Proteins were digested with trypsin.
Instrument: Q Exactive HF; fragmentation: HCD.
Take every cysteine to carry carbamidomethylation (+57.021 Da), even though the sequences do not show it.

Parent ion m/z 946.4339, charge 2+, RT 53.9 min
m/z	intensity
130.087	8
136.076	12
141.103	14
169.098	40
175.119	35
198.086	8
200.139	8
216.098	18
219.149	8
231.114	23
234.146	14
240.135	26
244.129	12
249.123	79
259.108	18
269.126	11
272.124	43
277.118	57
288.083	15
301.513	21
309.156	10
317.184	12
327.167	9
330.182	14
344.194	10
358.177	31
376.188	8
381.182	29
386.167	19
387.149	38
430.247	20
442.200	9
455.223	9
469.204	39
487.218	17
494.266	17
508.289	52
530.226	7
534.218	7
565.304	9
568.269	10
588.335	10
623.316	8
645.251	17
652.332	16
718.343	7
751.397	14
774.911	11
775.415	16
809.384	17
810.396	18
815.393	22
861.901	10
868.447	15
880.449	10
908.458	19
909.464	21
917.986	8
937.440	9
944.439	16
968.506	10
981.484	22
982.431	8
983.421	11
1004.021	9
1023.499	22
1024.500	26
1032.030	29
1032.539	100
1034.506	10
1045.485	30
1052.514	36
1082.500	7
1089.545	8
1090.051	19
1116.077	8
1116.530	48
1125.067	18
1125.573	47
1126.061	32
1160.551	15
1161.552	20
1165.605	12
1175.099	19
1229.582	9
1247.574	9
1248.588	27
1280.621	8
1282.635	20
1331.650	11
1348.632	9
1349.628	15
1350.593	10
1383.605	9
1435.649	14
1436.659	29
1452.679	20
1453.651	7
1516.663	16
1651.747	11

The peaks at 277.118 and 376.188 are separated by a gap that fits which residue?
With a residue mass of 99.068, valine (V) matches the gap of 99.070.

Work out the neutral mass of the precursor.
1890.853 Da, found by subtracting 1.00728 from the m/z and multiplying the difference by 2.

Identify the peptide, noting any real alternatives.
- EFVGDDIATEYSALM[Oxidation]SK [secure, 99%]

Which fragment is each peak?
249.123,a2
277.118,b2
1116.530,y10
272.124,int(VGD)
387.149,int(VGDD)
358.177,b3-H2O
1045.485,y9
381.182,y3
981.484,y9-CH4SO
815.393,y7
1452.679,y14-CH4SO
259.108,b2-H2O
645.251,b6-H2O
494.266,y4
1516.663,y14
652.332,y6
944.439,y8
288.083,int(GDD)
234.146,y2
751.397,y7-CH4SO
136.076,imm Y
1165.605,y11-CH4SO
317.184,y3-CH4SO
588.335,y6-CH4SO
565.304,y5
937.440,p-H2O 2+
130.087,y1-NH3
376.188,b3
530.226,b5-H2O

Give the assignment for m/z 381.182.
m/z: 381.182 | Ion: y3 | Description: the last 3 residues (MSK), charge 1+

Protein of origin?
4-hydroxyphenylpyruvate dioxygenase (hppD, A0ABY6I8Q6), residues 215 to 231.

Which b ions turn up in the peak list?
b2 and b3.